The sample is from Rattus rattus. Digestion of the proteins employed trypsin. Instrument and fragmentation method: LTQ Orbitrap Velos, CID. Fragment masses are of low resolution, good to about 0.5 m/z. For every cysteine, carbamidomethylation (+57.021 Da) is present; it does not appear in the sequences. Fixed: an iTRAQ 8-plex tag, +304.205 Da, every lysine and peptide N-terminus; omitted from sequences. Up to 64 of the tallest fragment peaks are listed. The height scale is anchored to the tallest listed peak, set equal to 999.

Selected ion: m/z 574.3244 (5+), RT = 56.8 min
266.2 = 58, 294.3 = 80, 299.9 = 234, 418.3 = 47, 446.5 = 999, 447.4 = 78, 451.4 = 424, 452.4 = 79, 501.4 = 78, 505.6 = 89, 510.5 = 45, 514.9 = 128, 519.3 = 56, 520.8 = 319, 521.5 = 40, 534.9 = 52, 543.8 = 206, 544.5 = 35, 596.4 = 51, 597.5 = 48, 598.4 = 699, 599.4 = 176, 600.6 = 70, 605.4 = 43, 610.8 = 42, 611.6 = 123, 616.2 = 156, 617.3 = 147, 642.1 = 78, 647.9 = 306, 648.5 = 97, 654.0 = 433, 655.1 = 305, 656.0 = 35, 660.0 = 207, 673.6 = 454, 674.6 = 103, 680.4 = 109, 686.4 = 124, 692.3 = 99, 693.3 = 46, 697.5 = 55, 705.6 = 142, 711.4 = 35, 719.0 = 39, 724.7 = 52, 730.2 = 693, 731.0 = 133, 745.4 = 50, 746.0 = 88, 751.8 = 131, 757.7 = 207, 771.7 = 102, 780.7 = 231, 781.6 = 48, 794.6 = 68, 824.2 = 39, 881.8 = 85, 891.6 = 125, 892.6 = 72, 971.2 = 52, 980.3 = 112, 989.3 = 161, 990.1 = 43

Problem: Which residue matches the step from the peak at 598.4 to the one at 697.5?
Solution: A residue mass of 99.1, that of valine (V), matches the observed gap of 99.1.

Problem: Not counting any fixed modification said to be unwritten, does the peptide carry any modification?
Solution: No, none to report.

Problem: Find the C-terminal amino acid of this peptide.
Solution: K, that is, lysine.

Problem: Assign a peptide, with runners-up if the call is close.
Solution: VSLERLDLDLTSDSQPPVFK - 99%

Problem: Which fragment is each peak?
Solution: 451.4 [y1 +K]; 598.4 [y2 +F]; 299.9 [y2++]; 697.5 [y3 +V]; 794.6 [y4 +P]; 891.6 [y5 +P]; 446.5 [y5++]; 510.5 [y6++ +Q]; 611.6 [y8++ +DS]; 705.6 [y10++ +TS]; 616.2 [b8++]; 673.6 [b9++ +D]; 730.2 [b10++ +L]; 780.7 [b11++ +T]; 824.2 [b12++ +S]; 881.8 [b13++ +D]; 989.3 [b15++ +SQ]; 680.4 [y3-NH3]; 771.7 [b11-H2O++]; 452.4 [y1 isotope]; 599.4 [y2 isotope]; 892.6 [y5 isotope]

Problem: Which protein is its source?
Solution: Transcription intermediary factor 1-beta (Trim28, O08629, Rattus norvegicus), residues 489 to 508 (other genes whose proteins hold it: 1).

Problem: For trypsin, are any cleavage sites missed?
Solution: 1 altogether: after R5.

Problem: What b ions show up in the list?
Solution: b8, b9, b10, b11, b12, b13 and b15.